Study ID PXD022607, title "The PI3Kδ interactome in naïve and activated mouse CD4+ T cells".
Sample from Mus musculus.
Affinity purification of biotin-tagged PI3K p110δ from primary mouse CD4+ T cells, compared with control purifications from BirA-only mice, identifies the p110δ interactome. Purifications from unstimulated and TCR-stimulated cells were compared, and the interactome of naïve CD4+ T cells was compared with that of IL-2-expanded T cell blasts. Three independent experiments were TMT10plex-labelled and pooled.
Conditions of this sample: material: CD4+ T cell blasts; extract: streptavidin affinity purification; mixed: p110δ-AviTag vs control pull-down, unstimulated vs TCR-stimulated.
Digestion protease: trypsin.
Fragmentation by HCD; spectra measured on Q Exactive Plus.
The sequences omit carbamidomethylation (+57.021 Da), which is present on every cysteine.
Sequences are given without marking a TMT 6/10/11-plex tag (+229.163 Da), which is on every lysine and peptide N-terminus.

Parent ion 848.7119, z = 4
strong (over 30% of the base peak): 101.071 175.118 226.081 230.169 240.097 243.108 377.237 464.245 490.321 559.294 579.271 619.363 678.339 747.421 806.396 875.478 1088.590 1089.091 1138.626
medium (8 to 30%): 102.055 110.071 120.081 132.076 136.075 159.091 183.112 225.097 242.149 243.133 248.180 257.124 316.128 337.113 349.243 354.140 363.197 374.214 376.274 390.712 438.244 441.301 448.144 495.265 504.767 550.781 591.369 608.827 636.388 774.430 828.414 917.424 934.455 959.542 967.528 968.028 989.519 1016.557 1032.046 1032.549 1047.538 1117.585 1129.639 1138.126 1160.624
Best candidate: FLEQQNQVLQ[Deamidated]TKWELLQQVDTSTR
Reliability: 0.85
Also possible: FLEQQNQVLQTKWELLQQVDTSTR selected as M+1, 0.10
Either deamidation, or the instrument picked a heavier isotope.
Modifications: deamidation on Q10 | Molecular formula: C145[13C]8H245N37[15N]2O47 | Calculated monoisotopic mass: 3390.8189 Da | Matched intensity: 71% | Protein match: Keratin, type II cytoskeletal 1 (KRT1, P04264) | Species: Homo sapiens
Peak assignments for the leading candidate:
- 230.169: cleaved tag
- 619.363: b3
- 464.245: y4
- 490.321: b2
- 747.421: b4
- 1089.091: y16²⁺ isotope
- 377.237: b1
- 875.478: b5
- 101.071: imm Q
- 579.271: y5
- 175.118: y1
- 243.108: int QN
- 678.339: y6
- 806.396: y7
- 1088.590: y16²⁺
- 934.455: y8
- 1032.549: y15²⁺ isotope
- 1117.585: b7
- 159.091: imm W
- 968.028: y14²⁺ isotope
- 989.519: b6
- 120.081: imm F
- 1047.538: y9
- 363.197: y3
- 1032.046: y15²⁺
- 1160.624: y10
- 257.124: int QQ
- 349.243: a1
- 774.430: int Q[Deamidated]TKW
- 243.133: int LE
- 967.528: y14²⁺
- 1138.126: y17²⁺
- 102.055: imm E
- 242.149: int LQ
- 591.369: a3
- 917.424: y8-NH3
- 316.128: int WE